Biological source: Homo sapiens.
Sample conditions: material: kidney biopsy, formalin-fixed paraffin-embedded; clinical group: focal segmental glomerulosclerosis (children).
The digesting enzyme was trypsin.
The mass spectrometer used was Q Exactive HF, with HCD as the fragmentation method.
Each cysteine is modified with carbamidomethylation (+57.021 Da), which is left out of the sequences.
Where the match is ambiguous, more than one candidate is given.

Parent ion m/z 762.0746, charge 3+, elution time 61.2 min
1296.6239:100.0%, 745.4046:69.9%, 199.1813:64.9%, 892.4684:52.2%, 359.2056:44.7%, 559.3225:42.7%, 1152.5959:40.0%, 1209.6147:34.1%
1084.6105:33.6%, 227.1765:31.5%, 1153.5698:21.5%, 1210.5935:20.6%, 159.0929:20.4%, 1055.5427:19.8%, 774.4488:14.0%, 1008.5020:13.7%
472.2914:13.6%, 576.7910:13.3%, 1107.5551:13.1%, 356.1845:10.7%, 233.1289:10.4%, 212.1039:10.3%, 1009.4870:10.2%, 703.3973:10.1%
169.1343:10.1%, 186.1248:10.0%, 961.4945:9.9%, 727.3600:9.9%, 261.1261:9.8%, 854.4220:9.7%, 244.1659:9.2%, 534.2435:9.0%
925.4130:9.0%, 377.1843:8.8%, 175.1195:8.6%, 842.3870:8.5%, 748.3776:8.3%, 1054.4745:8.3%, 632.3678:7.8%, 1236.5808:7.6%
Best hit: unidentified
Measured neutral mass: 2283.202 Da